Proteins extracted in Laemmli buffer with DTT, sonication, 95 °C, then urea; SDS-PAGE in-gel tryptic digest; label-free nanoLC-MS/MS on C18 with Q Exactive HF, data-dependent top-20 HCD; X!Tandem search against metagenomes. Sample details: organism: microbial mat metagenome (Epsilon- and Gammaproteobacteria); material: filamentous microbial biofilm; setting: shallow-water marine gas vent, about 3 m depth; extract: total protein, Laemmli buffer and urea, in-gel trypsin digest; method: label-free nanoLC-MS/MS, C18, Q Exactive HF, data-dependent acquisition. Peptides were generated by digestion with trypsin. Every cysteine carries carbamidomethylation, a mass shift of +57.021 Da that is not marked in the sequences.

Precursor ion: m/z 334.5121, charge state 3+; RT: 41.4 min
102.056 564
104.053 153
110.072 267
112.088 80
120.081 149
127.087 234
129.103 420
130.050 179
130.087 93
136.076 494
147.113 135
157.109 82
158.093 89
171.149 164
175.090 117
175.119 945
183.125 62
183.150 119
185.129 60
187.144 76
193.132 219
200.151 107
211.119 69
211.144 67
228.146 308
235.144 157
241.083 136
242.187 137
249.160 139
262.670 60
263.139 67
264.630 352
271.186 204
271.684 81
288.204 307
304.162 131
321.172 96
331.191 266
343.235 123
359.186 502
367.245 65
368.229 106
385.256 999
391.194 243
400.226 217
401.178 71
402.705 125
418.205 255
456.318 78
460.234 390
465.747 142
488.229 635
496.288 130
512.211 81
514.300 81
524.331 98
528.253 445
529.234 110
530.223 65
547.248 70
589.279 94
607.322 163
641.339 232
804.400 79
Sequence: RAMEEPLR
Confidence: 99%
Modified residues: none
Molecular formula: C41H72N14O13S
Intensity explained: 47%
Bonds covered: 6 of 7
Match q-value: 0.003
Ion assignments:
y3: 385.256
y1: 175.119
b4: 488.229
imm. E: 102.056
b3: 359.186
a4: 460.234
b2: 228.146
y2: 288.204
a3: 331.191
y3++: 193.132
imm. M: 104.053
y4-H2O: 496.288
a2: 200.151
y3-NH3: 368.229
y1-NH3: 158.093
y1-H2O: 157.109
y4: 514.300
imm. R-NH3: 112.088
b2-NH3: 211.119
y3-H2O: 367.245